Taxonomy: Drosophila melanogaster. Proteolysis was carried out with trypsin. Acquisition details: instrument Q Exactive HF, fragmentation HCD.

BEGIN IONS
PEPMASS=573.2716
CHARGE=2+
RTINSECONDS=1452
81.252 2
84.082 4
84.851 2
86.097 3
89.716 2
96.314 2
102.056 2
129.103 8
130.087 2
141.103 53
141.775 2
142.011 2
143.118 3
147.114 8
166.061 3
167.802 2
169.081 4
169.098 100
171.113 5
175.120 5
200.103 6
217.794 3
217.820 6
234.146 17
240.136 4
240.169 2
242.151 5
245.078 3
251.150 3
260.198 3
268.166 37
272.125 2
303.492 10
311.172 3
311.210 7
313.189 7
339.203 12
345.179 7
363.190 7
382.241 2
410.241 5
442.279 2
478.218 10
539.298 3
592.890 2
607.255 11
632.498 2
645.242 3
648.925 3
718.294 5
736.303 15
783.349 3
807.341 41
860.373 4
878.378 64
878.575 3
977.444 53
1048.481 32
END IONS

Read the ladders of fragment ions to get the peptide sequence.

Precursor: m/z 573.2716; charge: 2+; neutral mass: 1144.529 Da.

y series read C-terminus first; origin at water plus a proton (19.018):
y1 147.114: +128.096 = K
y2 234.146: +87.032 = S
y3 363.190: +129.044 = E
y4 478.218: +115.028 = D
y5 607.255: +129.037 = E
y6 736.303: +129.048 = E
y7 807.341: +71.038 = A
y8 878.378: +71.037 = A
y9 977.444: +99.066 = V
y10 1048.481: +71.037 = A
MH+ exceeds the last y ion by 97.05, corresponding to P

b series from the N-terminal end, starting value H+ (1.007):
b2 169.098: +168.091 = possibly A + P
b3 268.166: +99.068 = V
b4 339.203: +71.037 = A
b5 410.241: +71.038 = A
b? 783.349: +373.108 = an unread stretch
End of the b ladder to MH+ - H2O: 344.18 = an unread stretch

The matched peptide reads PAVAAEEDESK and has a calculated mass of 1144.525 Da.

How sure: high, 99%
Peak labels: y1 +K at 147.114; y2 +S at 234.146; y3 +E at 363.190; y4 +D at 478.218; y5 +E at 607.255; y6 +E at 736.303; y7 +A at 807.341; y8 +A at 878.378; y9 +V at 977.444; y10 +A at 1048.481; b2 +PA at 169.098; b3 +V at 268.166; b4 +A at 339.203; b5 +A at 410.241; b8 +EED at 783.349; y1-18 at 129.103; y1-17 at 130.087; y3-18 at 345.179; y6-18 at 718.294; y8-18 at 860.373; a2 at 141.103; a3 at 240.169; a4 at 311.210; AV-28 internal at 143.118; AV internal at 171.113; AVA internal at 242.151; ED internal at 245.078; AAE internal at 272.125; AVAA internal at 313.189; immonium K-17 at 84.082; immonium E at 102.056